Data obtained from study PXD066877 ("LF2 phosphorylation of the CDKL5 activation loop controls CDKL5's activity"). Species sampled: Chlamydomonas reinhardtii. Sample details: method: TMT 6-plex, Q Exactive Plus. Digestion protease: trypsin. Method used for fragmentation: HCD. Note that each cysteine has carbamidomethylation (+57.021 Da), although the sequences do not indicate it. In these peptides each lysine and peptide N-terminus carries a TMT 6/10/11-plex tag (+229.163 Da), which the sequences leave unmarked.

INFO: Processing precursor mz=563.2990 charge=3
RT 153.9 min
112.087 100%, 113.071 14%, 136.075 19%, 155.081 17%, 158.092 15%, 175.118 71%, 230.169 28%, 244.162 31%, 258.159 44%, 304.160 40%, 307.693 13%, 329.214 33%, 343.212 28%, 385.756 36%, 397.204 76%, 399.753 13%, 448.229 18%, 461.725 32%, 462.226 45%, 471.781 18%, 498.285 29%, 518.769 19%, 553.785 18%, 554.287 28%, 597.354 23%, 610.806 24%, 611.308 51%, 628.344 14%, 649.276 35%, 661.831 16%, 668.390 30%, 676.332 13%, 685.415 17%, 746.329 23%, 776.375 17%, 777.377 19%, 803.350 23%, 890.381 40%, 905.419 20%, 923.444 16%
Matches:
1. REVALSGPSEEER, probability 99%
Mods: only the fixed ones
Formula: C67[13C]4H119N20[15N]O26
Theoretical neutral mass: 1686.8740 Da
Intensity explained: 53%
Backbone bonds with an ion: 10 of 12
Species: Chlamydomonas reinhardtii
Neutral mass: 1686.875 Da
Order taken from the database: R1-E2, S9-E10
Peak annotations:
- y1, 175.118
- y2, 304.160
- y5, 649.276
- y6, 746.329
- y7, 803.350
- y8, 890.381
- b2++, 258.159
- b3++, 307.693
- b4, 685.415
- b4++, 343.212
- b5++, 399.753
- b7++, 471.781
- b10++, 628.344
- y1-NH3, 158.092
- b2-NH3, 498.285
- b3-NH3, 597.354
- b4-NH3, 668.390
- internal-GP, 155.081
- R-NH3 immonium, 112.087
- whole tag, 230.169